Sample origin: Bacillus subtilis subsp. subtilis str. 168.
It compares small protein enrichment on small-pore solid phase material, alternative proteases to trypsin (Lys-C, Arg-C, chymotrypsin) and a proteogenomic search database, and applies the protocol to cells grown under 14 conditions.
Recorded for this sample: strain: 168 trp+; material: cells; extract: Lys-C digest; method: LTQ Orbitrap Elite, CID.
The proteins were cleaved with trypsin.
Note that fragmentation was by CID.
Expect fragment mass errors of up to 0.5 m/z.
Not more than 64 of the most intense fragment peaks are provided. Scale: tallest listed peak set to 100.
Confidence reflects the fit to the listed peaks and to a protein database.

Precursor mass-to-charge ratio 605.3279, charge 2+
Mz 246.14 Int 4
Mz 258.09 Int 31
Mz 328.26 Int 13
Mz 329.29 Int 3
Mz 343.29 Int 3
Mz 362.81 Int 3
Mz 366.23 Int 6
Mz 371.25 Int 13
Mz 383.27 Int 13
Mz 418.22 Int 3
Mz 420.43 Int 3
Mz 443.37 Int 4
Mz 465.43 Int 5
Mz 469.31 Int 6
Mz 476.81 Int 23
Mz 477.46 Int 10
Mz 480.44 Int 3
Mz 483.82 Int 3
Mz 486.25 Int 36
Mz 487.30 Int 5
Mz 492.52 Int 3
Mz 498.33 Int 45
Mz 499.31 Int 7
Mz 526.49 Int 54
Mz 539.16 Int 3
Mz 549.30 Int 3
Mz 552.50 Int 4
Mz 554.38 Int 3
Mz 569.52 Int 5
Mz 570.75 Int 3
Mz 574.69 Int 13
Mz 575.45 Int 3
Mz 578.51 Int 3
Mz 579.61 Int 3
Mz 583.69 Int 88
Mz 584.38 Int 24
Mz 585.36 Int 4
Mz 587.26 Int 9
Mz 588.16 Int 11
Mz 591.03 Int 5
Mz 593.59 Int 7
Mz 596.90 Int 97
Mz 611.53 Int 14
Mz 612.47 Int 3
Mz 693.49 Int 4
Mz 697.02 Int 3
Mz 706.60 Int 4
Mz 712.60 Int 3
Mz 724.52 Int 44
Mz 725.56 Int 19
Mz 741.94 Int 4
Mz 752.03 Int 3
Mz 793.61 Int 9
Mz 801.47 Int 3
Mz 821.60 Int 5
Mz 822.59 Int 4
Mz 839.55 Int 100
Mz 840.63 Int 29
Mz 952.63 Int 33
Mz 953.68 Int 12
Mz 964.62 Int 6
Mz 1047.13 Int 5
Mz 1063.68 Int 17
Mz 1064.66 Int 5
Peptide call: [Carbamyl]-DVLDLIDHVK
Probability correct: 85%
Lower-ranked matches: something unlisted (15%)
Modified residues: carbamylation on the N-terminus
Chemical formula: C53H88N14O18
Mass error: +0.9 ppm
Matched intensity: 59%
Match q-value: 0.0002
Taxon: Bacillus subtilis
Residues the ladder does not order: none
Explained peaks:
y2+	246.14
b2+	258.09
a3+	343.29
y6++	362.81
y3-NH3+	366.23
b3+	371.25
y3+	383.27
y7++	420.43
y8++	476.81
b4+	486.25
b4+ iso1	487.30
y4+	498.33
y4+ iso1	499.31
y9++	526.49
y5+	611.53
y5+ iso1	612.47
b6+	712.60
y6+	724.52
y6+ iso1	725.56
y7-H2O+	821.60
y7+	839.55
y7+ iso1	840.63
y8+	952.63
y8+ iso1	953.68
b8+	964.62
b9+	1063.68
b9+ iso1	1064.66